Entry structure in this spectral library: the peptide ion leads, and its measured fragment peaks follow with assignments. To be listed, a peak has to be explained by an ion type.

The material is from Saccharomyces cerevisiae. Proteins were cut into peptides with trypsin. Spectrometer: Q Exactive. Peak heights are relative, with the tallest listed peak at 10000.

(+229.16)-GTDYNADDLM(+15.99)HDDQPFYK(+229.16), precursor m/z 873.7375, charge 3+
110.07:6266 (H immonium)
120.08:1325 (F immonium)
136.08:1667 (Y immonium)
230.17:10000 (tag ion)
253.09:1363 (int(HD))
341.15:645 (int(DQP))
376.28:5630 (y1)
503.27:2249 (b3)
539.34:1521 (y2)
666.33:576 (b4)
686.41:700 (y3)
780.38:1192 (b5)
783.46:3523 (y4)
894.50:717 (y5-NH3)
966.44:1016 (b7)
1081.47:2473 (b8)
1194.55:986 (b9)
Conf.: 95%

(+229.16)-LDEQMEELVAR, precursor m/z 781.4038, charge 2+
158.09:760 (y1-NH3)
175.12:2642 (y1)
230.17:10000 (tag ion)
315.26:1218 (a1)
343.26:1133 (b1)
458.28:1886 (b2)
715.38:607 (b4)
847.43:451 (y7)
Conf.: 99%

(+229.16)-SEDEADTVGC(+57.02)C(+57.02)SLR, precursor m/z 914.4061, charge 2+
133.04:1757 (C(cam) immonium)
158.09:1899 (y1-NH3)
175.12:8060 (y1)
218.06:1048 (int(GC(+57.02)))
230.17:10000 (tag ion)
288.20:975 (y2)
289.21:1245 (a1)
317.20:1594 (b1)
418.25:1717 (a2)
446.25:1803 (b2)
561.27:6588 (b3)
690.32:2544 (b4)
761.35:916 (b5)
876.38:5307 (b6)
952.43:3837 (y8)
959.42:1213 (b7-H2O)
960.42:1357 (b7-H2O isotope)
977.43:2014 (b7)
1076.49:1729 (b8)
Conf.: 99%